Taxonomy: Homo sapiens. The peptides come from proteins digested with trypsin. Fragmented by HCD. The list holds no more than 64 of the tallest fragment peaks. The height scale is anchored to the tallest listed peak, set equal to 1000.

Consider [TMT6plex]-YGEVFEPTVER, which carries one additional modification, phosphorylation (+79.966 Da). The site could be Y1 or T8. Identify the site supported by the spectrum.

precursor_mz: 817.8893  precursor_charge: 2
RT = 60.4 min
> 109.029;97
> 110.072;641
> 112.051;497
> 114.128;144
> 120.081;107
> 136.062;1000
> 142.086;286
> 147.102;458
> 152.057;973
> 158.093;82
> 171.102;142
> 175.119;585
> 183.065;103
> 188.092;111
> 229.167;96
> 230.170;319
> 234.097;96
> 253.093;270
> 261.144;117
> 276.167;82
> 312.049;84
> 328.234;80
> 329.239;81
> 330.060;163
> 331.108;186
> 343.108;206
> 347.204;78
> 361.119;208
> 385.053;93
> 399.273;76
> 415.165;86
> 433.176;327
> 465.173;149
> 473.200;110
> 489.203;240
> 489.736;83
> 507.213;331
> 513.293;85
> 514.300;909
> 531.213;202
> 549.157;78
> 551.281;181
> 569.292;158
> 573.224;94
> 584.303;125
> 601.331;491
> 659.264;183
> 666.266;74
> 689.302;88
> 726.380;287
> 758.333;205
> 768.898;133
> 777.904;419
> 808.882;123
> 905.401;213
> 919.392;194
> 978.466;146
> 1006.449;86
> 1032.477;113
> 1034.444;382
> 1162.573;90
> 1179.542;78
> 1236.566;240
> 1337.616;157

The peptide is [TMT6plex]-Y[Phospho]GEVFEPTVER; the site is Y1. Evidence: y5 at 601.331, b5 at 905.401 and b6 at 1034.444. Fits Y1. Does not fit T8.

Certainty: 0.99
Peak labels:
m/z 120.081: imm(F)
m/z 158.093: y1-NH3
m/z 175.119: y1
m/z 230.170: cleaved tag
m/z 473.200: b1
m/z 584.303: y5-NH3
m/z 601.331: y5
m/z 659.264: b3
m/z 758.333: b4
m/z 768.898: precursor-H3PO4(2+)
m/z 808.882: precursor-H2O(2+)
m/z 905.401: b5
m/z 1006.449: a6
m/z 1034.444: b6
m/z 1162.573: y10